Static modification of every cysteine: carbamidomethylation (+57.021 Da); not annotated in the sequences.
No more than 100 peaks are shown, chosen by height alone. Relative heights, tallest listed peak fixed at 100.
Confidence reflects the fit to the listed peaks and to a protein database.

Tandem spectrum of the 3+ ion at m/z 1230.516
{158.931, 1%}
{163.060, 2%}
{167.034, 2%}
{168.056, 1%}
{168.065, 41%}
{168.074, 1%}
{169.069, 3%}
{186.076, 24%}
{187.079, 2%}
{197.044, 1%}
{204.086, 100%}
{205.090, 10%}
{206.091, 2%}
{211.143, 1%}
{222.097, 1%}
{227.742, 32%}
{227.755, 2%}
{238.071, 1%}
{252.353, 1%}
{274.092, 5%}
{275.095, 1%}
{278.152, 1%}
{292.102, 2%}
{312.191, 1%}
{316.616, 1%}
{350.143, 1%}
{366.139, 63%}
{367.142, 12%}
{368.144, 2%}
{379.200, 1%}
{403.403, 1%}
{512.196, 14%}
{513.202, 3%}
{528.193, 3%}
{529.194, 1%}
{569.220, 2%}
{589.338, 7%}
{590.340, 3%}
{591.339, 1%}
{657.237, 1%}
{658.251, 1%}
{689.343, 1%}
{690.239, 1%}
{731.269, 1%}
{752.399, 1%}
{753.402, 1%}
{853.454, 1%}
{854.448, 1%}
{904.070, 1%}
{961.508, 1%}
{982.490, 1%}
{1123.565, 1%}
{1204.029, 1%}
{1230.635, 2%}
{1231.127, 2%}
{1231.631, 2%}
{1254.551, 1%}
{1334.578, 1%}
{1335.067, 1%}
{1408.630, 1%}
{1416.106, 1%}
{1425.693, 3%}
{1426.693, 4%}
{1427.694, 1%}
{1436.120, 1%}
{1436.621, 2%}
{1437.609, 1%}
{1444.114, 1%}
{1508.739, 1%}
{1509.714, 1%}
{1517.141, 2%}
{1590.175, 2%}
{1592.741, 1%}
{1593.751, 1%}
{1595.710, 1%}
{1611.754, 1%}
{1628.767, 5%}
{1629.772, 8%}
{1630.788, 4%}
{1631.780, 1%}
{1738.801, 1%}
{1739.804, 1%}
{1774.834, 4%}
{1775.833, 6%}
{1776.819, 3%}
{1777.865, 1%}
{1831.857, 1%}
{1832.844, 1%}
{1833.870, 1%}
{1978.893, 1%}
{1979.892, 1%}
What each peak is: 379.200 -> y3 +TMK | 589.338 -> y5 +PL | 853.454 -> y7 +TY | 168.065 -> ox HexNAc-2H2O | 186.076 -> ox HexNAc-H2O | 204.086 -> ox HexNAc | 274.092 -> ox NeuAc-H2O | 292.102 -> ox NeuAc | 366.139 -> ox HexHexNAc | 512.196 -> ox HexHexNAcFuc | 528.193 -> ox Hex2HexNAc | 1425.693 -> Y0 | 1628.767 -> Y1 | 1774.834 -> Y1+Fuc | 211.143 -> internal PL | 312.191 -> internal PLT | 169.069 -> ox HexNAc-2H2O 13C | 187.079 -> ox HexNAc-H2O 13C | 205.090 -> ox HexNAc 13C | 206.091 -> ox HexNAc 13C2 | 275.095 -> ox NeuAc-H2O 13C | 367.142 -> ox HexHexNAc 13C | 368.144 -> ox HexHexNAc 13C2 | 513.202 -> ox HexHexNAcFuc 13C | 529.194 -> ox Hex2HexNAc 13C | 590.340 -> y5 13C | 591.339 -> y5 13C2 | 1426.693 -> Y0 13C | 1427.694 -> Y0 13C2 | 1629.772 -> Y1 13C | 1630.788 -> Y1 13C2 | 1631.780 -> Y1 13C3 | 1775.833 -> Y1+Fuc 13C
Putative peptide: N[+2262.8143]ESLETYPLTMK via the M+1 peak
Confidence: 90%
Alternative assignments: none
Mods: an N-glycan of composition HexNAc5Hex5Fuc1NeuAc1 on N1
Molecular formula: C149H242N20O84S
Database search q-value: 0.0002
Residues whose order the peaks leave open: N1-E5, T6-Y7, P8-L9, T10-K12

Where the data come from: Proteins were proteolysed with trypsin. The technique used to fragment the peptides was HCD.